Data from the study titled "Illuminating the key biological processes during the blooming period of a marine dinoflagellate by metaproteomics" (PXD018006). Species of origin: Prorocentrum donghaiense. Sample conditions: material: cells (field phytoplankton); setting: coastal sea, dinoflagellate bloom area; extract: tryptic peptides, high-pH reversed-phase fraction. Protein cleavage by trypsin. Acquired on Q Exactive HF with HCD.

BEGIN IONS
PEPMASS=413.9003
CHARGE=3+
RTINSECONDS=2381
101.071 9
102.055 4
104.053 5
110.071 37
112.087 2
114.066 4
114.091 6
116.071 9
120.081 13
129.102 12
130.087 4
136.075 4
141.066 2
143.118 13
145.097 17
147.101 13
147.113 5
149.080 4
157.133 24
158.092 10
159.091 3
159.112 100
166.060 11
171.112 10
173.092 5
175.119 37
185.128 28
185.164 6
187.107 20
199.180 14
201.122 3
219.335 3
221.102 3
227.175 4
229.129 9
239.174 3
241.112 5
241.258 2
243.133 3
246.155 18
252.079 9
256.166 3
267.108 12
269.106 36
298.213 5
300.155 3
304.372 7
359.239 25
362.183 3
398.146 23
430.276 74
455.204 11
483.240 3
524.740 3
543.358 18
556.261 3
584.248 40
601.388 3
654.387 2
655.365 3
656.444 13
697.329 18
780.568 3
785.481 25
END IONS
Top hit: SVMHEIIALAR - 99%
Mods: none
Molecular formula: C54H94N16O15S
Calculated mass: 1238.6805 Da
Share of listed intensity explained: 75%
Cleavages seen: 8 of 10
Observed mass: 1238.679 Da
Peaks accounted for: a_2 (159.11); y_4 (430.28); b_5 (584.25); y_1 (175.12); immonium H (110.07); internal MH (269.11); internal IA (185.13); y_7 (785.48); y_3 (359.24); internal IA-CO (157.13); internal MHE (398.15); b_2 (187.11); y_2 (246.16); b_6 (697.33); y_5 (543.36); internal II-CO (199.18); y_6 (656.44); internal HE (267.11); b_4 (455.20); y_1-NH3 (158.09); y_2-NH3 (229.13); immonium M (104.05); internal MH-CO (241.11); internal IIA (298.21); immonium E (102.06); internal II (227.18); internal EI (243.13); internal ALA (256.17); immonium R-NH3 (112.09)